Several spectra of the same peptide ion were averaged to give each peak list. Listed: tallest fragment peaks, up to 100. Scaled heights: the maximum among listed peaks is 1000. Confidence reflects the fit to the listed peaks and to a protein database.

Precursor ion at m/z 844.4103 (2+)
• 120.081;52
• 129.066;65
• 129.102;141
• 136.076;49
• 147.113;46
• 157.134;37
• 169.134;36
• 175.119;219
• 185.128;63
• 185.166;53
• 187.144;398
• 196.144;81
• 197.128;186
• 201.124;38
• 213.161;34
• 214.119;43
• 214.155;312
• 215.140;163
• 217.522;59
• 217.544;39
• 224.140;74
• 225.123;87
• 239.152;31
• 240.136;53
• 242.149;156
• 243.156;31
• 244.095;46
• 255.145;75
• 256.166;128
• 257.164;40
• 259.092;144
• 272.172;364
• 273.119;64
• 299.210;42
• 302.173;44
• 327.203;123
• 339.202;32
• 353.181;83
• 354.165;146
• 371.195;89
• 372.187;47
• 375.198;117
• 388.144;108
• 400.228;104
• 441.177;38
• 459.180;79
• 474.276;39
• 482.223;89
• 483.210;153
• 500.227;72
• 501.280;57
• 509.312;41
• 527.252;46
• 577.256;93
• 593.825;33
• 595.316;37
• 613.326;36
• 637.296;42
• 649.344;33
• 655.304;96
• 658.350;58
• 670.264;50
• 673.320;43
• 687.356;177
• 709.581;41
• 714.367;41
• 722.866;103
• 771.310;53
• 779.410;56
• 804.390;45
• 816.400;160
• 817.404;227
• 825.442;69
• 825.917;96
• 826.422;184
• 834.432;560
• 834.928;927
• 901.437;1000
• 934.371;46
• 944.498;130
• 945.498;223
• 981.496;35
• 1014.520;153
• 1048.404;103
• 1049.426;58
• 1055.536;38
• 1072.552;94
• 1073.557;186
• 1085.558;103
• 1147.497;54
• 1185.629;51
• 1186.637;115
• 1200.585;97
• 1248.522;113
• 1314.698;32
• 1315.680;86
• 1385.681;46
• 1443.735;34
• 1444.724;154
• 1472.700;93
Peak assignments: [(175.119, "y1 +R"), (375.198, "y3 +AE"), (577.256, "y5 +SD"), (804.390, "y7 +NI"), (901.437, "y8 +P"), (1014.520, "y9 +L"), (1085.558, "y10 +A"), (1200.585, "y11 +D"), (215.140, "b2 +TI"), (302.173, "b3 +S"), (673.320, "y6-NH3"), (197.128, "b2-H2O"), (187.144, "a2"), (527.252, "internal-PNISD")]
Best match: TISGQ[+0.9840]DALPNISDAER
Est. probability: 99%
Other possibilities: none found
PTMs: deamidation on Q5; Monoisotopic mass: 1686.8061 Da; Bonds covered: 10 of 15

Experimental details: The sample is from Escherichia coli. Fragmentation mode: HCD.